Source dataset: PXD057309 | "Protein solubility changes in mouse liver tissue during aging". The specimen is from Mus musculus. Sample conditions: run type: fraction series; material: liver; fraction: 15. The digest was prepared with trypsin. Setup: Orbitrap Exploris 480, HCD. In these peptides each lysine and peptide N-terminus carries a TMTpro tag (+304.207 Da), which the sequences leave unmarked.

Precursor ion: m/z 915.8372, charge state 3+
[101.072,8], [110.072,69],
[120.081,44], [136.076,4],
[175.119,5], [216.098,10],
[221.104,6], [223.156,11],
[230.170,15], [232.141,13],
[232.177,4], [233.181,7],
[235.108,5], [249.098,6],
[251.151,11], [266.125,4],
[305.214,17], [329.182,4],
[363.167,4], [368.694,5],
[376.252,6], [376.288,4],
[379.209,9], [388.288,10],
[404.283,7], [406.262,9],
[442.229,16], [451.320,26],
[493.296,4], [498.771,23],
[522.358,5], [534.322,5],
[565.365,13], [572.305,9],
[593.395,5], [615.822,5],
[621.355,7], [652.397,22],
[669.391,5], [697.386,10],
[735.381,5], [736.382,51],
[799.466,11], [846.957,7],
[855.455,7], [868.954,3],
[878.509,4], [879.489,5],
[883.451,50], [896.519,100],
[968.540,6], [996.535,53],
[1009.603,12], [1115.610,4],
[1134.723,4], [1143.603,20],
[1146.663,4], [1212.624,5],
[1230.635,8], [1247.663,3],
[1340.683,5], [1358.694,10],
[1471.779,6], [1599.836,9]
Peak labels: 451.320 = y1; 565.365 = y2; 652.397 = y3; 799.466 = y4; 896.519 = y5; 1009.603 = y6; 1146.663 = y7; 406.262 = b1; 493.296 = b2; 621.355 = b3; 736.382 = b4; 883.451 = b5; 996.535 = b6; 1143.603 = b7; 1230.635 = b8; 1358.694 = b9; 1471.779 = b10; 1599.836 = b11; 868.954 = b12^2+; 878.509 = y5-18; 879.489 = y5-17; 1212.624 = b8-18; 1340.683 = b9-18; 855.455 = a5; 968.540 = a6; 1115.610 = a7; 216.098 = int SQ; 223.156 = int HL-28; 235.108 = int FS; 251.151 = int HL; 266.125 = int QH; 329.182 = int SQL; 363.167 = int FSQ; 379.209 = int LQH; 101.072 = imm. Q; 110.072 = imm. H; 120.081 = imm. F; 305.214 = tag ion
Proposed sequence: TSQDFLFSQLQHLPFSNK
Chance of being right: 99%
Mods: only the fixed ones; Monoisotopic mass: 2744.4783 Da; Mass error: +4.2 ppm; Bonds covered: 17 of 17; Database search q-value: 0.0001; Protein match: MKIAA0225 protein (Nup205, Q6ZQG1); Neutral mass: 2744.490 Da; Residues the ladder does not order: none